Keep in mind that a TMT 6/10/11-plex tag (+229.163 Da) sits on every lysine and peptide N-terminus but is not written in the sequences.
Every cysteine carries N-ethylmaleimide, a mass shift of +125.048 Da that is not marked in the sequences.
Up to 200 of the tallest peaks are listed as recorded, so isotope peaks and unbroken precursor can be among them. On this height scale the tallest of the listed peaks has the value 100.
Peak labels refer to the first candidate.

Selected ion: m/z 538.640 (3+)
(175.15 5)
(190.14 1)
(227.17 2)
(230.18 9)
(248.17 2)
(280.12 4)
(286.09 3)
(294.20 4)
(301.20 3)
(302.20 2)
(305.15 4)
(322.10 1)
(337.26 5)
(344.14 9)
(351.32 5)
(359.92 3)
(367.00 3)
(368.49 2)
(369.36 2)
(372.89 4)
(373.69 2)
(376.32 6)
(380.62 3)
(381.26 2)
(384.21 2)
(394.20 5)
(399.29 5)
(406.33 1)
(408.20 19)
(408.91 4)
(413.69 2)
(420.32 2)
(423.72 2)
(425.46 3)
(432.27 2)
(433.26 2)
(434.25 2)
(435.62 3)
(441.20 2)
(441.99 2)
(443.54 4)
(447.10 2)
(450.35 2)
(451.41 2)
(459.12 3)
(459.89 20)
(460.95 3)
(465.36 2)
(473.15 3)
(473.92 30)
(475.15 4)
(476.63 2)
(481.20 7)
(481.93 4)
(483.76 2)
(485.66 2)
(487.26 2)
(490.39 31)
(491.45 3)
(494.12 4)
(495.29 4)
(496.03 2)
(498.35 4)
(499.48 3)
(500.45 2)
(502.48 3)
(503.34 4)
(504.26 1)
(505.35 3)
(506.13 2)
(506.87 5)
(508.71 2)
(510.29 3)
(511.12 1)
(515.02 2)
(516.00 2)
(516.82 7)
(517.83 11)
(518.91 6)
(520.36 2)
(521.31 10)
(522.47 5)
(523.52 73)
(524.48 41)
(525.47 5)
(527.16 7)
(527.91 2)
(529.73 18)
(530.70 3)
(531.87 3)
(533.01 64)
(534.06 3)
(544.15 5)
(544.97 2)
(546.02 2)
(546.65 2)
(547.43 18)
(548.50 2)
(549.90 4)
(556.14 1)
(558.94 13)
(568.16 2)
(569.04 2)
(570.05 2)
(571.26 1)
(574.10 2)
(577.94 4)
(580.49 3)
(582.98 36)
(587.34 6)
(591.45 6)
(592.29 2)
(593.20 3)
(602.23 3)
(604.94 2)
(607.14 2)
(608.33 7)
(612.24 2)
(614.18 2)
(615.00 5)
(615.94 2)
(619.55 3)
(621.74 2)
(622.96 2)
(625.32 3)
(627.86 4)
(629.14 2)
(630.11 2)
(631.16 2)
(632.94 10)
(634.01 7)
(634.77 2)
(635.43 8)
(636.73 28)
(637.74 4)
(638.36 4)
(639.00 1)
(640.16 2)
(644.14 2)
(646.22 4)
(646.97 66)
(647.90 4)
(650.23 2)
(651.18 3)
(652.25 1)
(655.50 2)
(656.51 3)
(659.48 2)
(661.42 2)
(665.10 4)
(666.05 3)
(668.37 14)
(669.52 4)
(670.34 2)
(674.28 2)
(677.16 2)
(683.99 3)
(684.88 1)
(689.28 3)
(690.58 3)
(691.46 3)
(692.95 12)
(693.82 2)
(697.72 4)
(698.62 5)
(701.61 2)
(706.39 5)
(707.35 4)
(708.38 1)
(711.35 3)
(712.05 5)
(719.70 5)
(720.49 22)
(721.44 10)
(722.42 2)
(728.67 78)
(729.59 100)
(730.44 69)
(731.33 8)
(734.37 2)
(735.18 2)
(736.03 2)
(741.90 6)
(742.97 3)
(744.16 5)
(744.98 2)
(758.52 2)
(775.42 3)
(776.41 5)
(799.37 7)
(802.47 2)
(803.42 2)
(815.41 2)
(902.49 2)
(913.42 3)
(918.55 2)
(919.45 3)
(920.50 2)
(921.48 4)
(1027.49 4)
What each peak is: 175.15 is y1 +R; 521.31 is y4 +AQF; 668.37 is y5 +F; 799.37 is y6 +M; 913.42 is y7 +N; 1027.49 is y8 +N; 587.34 is b1 +K; 408.20 is b3²⁺ +NN; 473.92 is b4²⁺ +M; 547.43 is b5²⁺ +F; 582.98 is b6²⁺ +A; 646.97 is b7²⁺ +Q; 720.49 is b8²⁺ +F; 533.01 is p-H2O³⁺; 669.52 is y5 isotope
Peptide: KNNMFAQFR
Probability correct: 99%
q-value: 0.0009 | From protein: Exocyst complex component 6B (Exoc6b, A6H5Z3) | Position in protein: 776-784 | Species: Mus musculus | Measured neutral mass: 1612.898 Da | Order not fixed by the main ion series: none

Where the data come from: The sample originates from Mus musculus. The proteins were cleaved with trypsin. Tandem mass spectra were obtained on LTQ Orbitrap Velos by means of CID fragmentation. Low-resolution MS/MS; allow 0.5 m/z on fragment masses.